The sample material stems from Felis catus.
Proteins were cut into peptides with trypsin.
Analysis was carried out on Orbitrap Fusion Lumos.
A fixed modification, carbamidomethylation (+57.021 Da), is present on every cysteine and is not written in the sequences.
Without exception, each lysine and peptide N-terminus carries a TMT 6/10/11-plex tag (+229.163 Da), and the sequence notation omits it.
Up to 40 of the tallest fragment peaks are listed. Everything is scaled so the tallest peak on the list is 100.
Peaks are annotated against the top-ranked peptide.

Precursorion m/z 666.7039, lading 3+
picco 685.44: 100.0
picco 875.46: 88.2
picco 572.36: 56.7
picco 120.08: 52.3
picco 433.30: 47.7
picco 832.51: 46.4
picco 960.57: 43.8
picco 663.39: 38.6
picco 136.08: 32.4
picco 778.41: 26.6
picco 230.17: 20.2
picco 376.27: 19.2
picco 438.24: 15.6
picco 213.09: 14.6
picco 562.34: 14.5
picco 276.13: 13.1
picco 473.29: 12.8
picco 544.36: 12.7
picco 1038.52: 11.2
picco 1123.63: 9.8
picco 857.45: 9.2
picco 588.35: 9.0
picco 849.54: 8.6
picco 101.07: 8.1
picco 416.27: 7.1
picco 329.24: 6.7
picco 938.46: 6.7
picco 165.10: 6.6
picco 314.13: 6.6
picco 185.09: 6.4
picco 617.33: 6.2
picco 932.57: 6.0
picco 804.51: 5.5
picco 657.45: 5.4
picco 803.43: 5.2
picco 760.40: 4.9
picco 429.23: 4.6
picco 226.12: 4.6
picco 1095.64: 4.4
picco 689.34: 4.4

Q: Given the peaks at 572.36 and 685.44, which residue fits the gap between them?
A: The gap equals 113.08 and corresponds to leucine or isoleucine (L/I), which has a residue mass of 113.08.

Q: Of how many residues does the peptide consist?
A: A total of 14 residues.

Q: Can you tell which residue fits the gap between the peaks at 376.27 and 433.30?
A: The spacing comes out at 57.03. That corresponds to glycine (G), residue mass 57.02.

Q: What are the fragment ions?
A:
- 101.07: immonium Q
- 120.08: immonium F
- 136.08: immonium Y
- 185.09: internal-PD-CO
- 213.09: internal-PD
- 230.17: intact tag
- 276.13: internal-FQ
- 314.13: internal-PDT
- 329.24: b1
- 376.27: y1
- 416.27: b2
- 429.23: y6-H2O++
- 433.30: y2
- 438.24: y6++
- 473.29: b3
- 544.36: a4
- 562.34: y3
- 572.36: b4
- 657.45: a5
- 663.39: y4
- 685.44: b5
- 760.40: y5-H2O
- 778.41: y5
- 804.51: a6
- 832.51: b6
- 857.45: y6-H2O
- 875.46: y6
- 932.57: a7
- 960.57: b7
- 1038.52: y7
- 1095.64: a8
- 1123.63: b8

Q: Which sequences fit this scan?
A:
* VSGVLFQYPDTEGK | confident